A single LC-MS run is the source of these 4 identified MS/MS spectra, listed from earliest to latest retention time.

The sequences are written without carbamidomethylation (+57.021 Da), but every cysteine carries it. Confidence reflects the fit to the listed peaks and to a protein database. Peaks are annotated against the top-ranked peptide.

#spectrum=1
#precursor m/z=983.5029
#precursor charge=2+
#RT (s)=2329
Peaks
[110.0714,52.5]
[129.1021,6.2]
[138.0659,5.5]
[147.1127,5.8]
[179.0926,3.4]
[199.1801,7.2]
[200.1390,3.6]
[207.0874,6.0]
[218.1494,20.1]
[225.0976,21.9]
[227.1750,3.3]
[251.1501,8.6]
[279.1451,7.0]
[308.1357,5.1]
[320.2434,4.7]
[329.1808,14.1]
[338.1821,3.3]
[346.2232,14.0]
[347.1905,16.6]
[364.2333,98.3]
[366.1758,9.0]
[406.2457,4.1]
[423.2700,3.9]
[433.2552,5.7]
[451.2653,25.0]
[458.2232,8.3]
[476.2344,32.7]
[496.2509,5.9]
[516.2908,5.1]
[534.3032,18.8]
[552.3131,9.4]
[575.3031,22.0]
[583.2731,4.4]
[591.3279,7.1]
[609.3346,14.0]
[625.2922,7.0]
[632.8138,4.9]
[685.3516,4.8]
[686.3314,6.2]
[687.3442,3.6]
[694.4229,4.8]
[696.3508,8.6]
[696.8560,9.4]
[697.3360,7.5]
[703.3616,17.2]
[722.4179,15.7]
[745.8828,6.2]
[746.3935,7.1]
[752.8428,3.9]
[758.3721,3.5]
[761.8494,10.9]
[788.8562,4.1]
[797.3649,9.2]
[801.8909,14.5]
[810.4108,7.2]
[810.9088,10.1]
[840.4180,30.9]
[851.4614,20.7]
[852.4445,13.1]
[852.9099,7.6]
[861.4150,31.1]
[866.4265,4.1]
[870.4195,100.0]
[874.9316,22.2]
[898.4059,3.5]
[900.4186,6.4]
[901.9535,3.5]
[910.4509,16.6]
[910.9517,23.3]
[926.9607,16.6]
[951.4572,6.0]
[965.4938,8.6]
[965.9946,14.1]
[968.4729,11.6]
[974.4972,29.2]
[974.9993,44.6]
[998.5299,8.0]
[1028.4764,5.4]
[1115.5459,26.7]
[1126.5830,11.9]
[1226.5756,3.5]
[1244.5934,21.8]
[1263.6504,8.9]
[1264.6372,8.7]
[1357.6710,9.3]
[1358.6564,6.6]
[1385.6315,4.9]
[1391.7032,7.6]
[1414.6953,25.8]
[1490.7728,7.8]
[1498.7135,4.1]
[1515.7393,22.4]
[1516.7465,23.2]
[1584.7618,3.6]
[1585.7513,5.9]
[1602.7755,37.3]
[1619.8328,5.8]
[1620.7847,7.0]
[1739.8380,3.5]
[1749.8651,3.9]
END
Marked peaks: Imm-H at 110.0714, y1-H2O+ at 129.1021, y1+ at 147.1127, a2+ at 199.1801, y2-H2O+ at 200.1390, int(HS-H2O) at 207.0874, y2+ at 218.1494, int(HS) at 225.0976, b2+ at 227.1750, int(LH) at 251.1501, y3-H2O+ at 329.1808, int(LHS) at 338.1821, b3-H2O+ at 346.2232, y3+ at 347.1905, b3+ at 364.2333, a4+ at 423.2700, b4-H2O+ at 433.2552, b4+ at 451.2653, y4-H2O+ at 458.2232, y4+ at 476.2344, b5-H2O+ at 534.3032, b5+ at 552.3131, y5+ at 575.3031, b6-H2O+ at 591.3279, b6+ at 609.3346, y6-H2O+ at 685.3516, y6-NH3+ at 686.3314, b12-H2O++ at 687.3442, a7+ at 694.4229, b12++ at 696.3508, b12++ 13C at 696.8560, y6+ at 703.3616, b7+ at 722.4179, b13++ at 745.8828, y13++ at 758.3721, y14++ at 801.8909, b14++ at 810.4108, b14++ 13C at 810.9088, y7+ at 840.4180, b8+ at 851.4614, y15-H2O++ at 861.4150, b15-NH3++ at 866.4265, y15++ at 870.4195, b15++ at 874.9316, b16++ at 910.4509, b16++ 13C at 910.9517, y16++ at 926.9607, y8-NH3+ at 951.4572, y8+ at 968.4729, prec-H2O++ at 974.4972, prec-NH3++ at 974.9993, b9+ at 998.5299, y9+ at 1115.5459, b10+ at 1126.5830, y10-H2O+ at 1226.5756, y10+ at 1244.5934, b11+ at 1263.6504, y11+ at 1357.6710, b12+ at 1391.7032, y12+ at 1414.6953, b13+ at 1490.7728, y13-NH3+ at 1498.7135, y13+ at 1515.7393, y13+ 13C at 1516.7465, y14-H2O+ at 1584.7618, y14-NH3+ at 1585.7513, y14+ at 1602.7755, y15+ at 1739.8380
Sequence: ILHSTGLEFQHQVEEAK (99%)
Protein's organism: Homo sapiens

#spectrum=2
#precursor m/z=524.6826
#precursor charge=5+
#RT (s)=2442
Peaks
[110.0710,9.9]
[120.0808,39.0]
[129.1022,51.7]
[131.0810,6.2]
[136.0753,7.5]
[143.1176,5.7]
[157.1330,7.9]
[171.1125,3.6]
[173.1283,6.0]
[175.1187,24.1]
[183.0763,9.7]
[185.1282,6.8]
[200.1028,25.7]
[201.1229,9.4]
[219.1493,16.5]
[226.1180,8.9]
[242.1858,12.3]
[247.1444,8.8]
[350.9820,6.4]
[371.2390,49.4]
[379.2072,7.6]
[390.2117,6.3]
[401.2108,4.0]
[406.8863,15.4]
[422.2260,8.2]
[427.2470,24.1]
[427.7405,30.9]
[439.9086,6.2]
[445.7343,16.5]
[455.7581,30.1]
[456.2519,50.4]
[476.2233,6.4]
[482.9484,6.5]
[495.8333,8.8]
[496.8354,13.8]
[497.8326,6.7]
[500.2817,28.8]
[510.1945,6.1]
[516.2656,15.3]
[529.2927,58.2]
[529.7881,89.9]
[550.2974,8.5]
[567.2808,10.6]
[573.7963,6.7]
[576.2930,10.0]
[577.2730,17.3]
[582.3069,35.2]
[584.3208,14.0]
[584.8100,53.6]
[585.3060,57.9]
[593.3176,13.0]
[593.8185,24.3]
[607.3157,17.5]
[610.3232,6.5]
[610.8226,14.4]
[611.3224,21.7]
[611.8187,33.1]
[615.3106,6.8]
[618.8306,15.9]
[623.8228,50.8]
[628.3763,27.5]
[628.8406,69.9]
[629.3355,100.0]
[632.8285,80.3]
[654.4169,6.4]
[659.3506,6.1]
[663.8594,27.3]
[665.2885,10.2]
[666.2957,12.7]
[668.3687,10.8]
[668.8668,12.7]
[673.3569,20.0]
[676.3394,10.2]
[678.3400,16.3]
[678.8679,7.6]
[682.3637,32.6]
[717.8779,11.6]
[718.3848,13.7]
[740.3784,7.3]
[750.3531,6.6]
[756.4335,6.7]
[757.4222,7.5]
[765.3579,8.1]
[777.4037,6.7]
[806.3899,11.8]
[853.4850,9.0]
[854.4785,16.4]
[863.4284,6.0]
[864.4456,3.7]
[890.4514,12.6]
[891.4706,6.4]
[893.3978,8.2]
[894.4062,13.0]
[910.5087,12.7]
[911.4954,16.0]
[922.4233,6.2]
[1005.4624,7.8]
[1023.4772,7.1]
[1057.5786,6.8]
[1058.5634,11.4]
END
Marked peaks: Imm-H at 110.0710, Imm-F at 120.0808, int(GL-CO) at 143.1176, int(GL) at 171.1125, int(TV-CO) at 173.1283, y1+ at 175.1187, int(AQ) at 200.1028, int(TV) at 201.1229, int(PQ) at 226.1180, b2+ at 242.1858, y3+ at 371.2390, b11+++ at 422.2260, y7++ at 427.2470, y8++ at 455.7581, y4+ at 500.2817, int(HEQD) at 510.1945, y9++ at 529.2927, b10-NH3++ at 573.7963, b10++ at 582.3069, y10-H2O++ at 584.3208, y10-NH3++ at 584.8100, y10-NH3++ 13C at 585.3060, y10++ at 593.3176, b11-H2O++ at 623.8228, y5+ at 628.3763, y11++ at 628.8406, b11++ at 632.8285, b6+ at 654.4169, b12-H2O++ at 673.3569, b12++ at 682.3637, b13++ at 717.8779, b13++ 13C at 718.3848, y6+ at 756.4335, y14-H2O++ at 777.4037, y7+ at 853.4850, y8+ at 910.5087, y9+ at 1057.5786
Sequence: LKEGLIHEQDTVAQFGPQKEPVR (99%)
Protein's organism: Homo sapiens

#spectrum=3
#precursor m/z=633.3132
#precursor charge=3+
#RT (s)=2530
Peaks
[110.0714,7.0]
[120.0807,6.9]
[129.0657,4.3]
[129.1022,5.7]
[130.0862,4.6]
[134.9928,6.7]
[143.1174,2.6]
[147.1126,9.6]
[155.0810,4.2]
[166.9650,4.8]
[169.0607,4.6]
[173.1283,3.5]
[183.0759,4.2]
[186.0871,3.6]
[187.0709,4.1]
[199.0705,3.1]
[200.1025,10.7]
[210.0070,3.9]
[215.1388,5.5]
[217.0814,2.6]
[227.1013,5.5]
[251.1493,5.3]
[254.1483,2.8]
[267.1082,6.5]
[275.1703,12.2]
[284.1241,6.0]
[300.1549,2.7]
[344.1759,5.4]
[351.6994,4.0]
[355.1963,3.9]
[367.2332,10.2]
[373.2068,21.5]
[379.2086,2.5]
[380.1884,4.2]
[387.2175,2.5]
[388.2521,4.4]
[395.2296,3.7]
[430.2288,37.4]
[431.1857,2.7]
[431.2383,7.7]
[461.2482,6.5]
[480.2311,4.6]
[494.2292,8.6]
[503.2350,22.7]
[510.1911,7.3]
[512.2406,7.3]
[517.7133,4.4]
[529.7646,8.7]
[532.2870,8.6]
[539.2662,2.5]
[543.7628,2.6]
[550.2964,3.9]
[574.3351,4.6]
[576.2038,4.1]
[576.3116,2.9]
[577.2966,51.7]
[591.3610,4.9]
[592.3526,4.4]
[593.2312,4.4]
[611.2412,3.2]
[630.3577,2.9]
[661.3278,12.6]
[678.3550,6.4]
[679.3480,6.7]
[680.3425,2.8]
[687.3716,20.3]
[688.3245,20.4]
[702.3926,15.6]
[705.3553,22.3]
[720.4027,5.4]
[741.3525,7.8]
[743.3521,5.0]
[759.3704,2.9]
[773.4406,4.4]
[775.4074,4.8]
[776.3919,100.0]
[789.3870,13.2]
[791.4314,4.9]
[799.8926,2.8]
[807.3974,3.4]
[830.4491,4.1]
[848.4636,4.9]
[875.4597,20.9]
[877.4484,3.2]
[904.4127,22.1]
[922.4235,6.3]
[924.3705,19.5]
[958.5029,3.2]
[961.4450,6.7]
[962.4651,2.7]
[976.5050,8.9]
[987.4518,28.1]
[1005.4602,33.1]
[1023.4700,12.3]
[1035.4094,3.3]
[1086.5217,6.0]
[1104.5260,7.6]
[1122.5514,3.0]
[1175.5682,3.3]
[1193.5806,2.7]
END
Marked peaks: Imm-H at 110.0714, Imm-F at 120.0807, y1-H2O+ at 129.1022, y1-NH3+ at 130.0862, y1+ at 147.1126, int(GP) at 155.0810, b2-H2O+ at 169.0607, b2+ at 187.0709, int(DT-H2O) at 199.0705, int(AQ) at 200.1025, int(DT) at 217.0814, int(PQ(+0.98)) at 227.1013, int(IH) at 251.1493, int(HE) at 267.1082, int(GPQ(+0.98)) at 284.1241, b3+ at 300.1549, y3-H2O+ at 355.1963, y3+ at 373.2068, y7-NH3++ at 380.1884, b4-H2O+ at 395.2296, y4+ at 430.2288, b9-H2O++ at 503.2350, int(HEQD) at 510.1911, b9++ at 512.2406, b5-H2O+ at 532.2870, b5+ at 550.2964, y5+ at 577.2966, b12++ at 661.3278, y6-NH3+ at 688.3245, y6+ at 705.3553, y13++ at 743.3521, y7-NH3+ at 759.3704, y7+ at 776.3919, b7-H2O+ at 789.3870, y14++ at 799.8926, b7+ at 807.3974, y8+ at 875.4597, b8-H2O+ at 904.4127, b8+ at 922.4235, y9-H2O+ at 958.5029, y9+ at 976.5050, b9-H2O+ at 1005.4602, b9+ at 1023.4700, b10-H2O+ at 1104.5260, b11-H2O+ at 1175.5682, b11+ at 1193.5806
Sequence: EGLIHEQDTVAQFGPQ(+0.98)K (99%)
Protein's organism: Homo sapiens

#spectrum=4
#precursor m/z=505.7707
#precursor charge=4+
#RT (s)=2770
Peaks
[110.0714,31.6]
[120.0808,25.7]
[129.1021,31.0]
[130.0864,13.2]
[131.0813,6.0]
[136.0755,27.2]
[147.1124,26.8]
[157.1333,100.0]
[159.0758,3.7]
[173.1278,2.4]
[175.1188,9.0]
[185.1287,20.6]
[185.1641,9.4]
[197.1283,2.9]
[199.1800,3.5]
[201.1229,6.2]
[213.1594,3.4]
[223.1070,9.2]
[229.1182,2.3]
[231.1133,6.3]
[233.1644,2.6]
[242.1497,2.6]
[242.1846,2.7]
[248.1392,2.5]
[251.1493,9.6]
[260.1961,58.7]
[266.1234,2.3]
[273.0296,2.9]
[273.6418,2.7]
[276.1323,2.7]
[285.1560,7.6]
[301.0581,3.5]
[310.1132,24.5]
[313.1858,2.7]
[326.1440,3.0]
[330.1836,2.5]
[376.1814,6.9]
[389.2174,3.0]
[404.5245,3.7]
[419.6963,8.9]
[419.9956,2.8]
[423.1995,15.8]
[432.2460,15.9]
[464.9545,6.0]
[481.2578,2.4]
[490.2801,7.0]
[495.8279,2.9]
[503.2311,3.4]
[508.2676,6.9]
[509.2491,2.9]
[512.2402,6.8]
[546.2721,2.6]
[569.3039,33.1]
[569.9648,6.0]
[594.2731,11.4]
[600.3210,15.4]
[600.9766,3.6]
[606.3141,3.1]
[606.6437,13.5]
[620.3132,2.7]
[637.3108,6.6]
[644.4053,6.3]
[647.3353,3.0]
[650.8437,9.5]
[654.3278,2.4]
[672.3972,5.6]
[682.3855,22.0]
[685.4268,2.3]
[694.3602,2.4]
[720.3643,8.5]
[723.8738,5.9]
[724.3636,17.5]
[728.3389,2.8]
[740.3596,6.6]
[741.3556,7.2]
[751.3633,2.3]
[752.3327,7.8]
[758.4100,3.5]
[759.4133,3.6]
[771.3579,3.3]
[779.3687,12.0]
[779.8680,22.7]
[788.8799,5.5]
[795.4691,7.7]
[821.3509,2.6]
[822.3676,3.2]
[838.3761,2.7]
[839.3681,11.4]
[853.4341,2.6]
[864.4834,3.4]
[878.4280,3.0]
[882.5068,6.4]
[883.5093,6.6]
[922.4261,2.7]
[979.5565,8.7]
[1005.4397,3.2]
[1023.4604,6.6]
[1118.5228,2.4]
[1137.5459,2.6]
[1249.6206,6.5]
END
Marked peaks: Imm-H at 110.0714, Imm-F at 120.0808, y1-H2O+ at 129.1021, y1-NH3+ at 130.0864, y1+ at 147.1124, a2+ at 157.1333, int(SL-CO) at 173.1278, b2+ at 185.1287, int(SL) at 201.1229, int(DI) at 229.1182, int(IQ) at 242.1497, y2-H2O+ at 242.1846, int(QF-CO) at 248.1392, int(LH) at 251.1493, y2+ at 260.1961, int(HQ) at 266.1234, int(QF) at 276.1323, y5++ at 285.1560, int(HGD) at 310.1132, b3+ at 313.1858, int(IQF) at 389.2174, int(IHGD) at 423.1995, y4+ at 432.2460, y9++ at 490.2801, b9-NH3++ at 512.2402, y5+ at 569.3039, y6+ at 682.3855, y13++ at 723.8738, y7+ at 795.4691, y8-H2O+ at 864.4834, y8+ at 882.5068, y8+ 13C at 883.5093, y9+ at 979.5565
Sequence: AIQFLHQDSPSLIHGDIK at M+1 (90%)
Protein's organism: Homo sapiens

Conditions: In terms of species, the sample is from Homo sapiens. Cleaved with trypsin. Fragmentation: HCD.